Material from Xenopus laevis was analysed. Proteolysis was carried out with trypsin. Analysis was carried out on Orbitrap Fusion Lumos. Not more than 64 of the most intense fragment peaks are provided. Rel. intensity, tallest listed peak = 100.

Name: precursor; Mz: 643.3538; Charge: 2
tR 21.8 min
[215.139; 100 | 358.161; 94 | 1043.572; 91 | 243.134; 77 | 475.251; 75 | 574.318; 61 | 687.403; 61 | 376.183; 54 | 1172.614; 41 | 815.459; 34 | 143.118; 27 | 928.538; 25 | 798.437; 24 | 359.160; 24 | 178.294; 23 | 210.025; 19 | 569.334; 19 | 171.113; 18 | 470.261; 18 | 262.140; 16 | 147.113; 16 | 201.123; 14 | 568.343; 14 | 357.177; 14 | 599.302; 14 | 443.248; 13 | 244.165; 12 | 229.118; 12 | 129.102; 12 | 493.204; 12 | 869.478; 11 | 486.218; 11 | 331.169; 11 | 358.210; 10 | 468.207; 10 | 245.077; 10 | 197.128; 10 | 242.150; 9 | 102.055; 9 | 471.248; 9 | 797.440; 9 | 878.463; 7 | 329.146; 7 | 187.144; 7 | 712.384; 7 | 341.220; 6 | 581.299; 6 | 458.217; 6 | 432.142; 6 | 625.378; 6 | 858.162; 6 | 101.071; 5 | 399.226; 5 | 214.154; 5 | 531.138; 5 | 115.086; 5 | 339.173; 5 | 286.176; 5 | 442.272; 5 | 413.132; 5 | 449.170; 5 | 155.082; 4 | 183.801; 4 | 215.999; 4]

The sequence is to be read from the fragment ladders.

Precursor at m/z 643.3538 and 2+, hence neutral mass 1284.693 Da.

y ladder as read from the C-terminus, with water plus a proton (19.018) as the base:
y1 147.113: +128.095 = K
y2 262.140: +115.027 = D
y3 376.183: +114.043 = N
y4 475.251: +99.068 = V
y5 574.318: +99.067 = V
y6 687.403: +113.085 = L/I
y7 815.459: +128.056 = Q
y8 928.538: +113.079 = L/I
y9 1043.572: +115.034 = D
y10 1172.614: +129.042 = E
From the last y ion to the whole peptide (MH+): 113.09 = L/I

The b ions, taken from the N-terminus, build up from a proton (1.007):
b2 243.134: +242.127 = a gap that fits E + L/I, or K + N (order open)
b3 358.161: +115.027 = D
b4 471.248: +113.087 = L/I
b5 599.302: +128.054 = Q
b6 712.384: +113.082 = L/I

The peptide in the match is IEDLQLVVNDK, at 1284.693 Da by calculation. The masses do not tell L from I, so that choice is not read from the ladders.

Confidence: 0.99
Fragment ions: 101.071 -> imm(Q), 102.055 -> imm(E), 129.102 -> y1-H2O, 147.113 -> y1, 201.123 -> int. DL-CO, 214.154 -> int. LQ-CO, 215.139 -> a2, 229.118 -> int. DL, 242.150 -> int. LQ, 243.134 -> b2, 245.077 -> int. ED, 262.140 -> y2, 329.146 -> int. VND, 341.220 -> int. QLV, 357.177 -> int. DLQ, 358.161 -> b3, 359.160 -> y3-NH3, 376.183 -> y3, 399.226 -> y7-H2O++, 443.248 -> a4, 470.261 -> int. DLQL, 471.248 -> b4, 475.251 -> y4, 486.218 -> int. EDLQ, 574.318 -> y5, 599.302 -> b5, 687.403 -> y6, 712.384 -> b6, 798.437 -> y7-NH3, 815.459 -> y7, 928.538 -> y8, 1043.572 -> y9, 1172.614 -> y10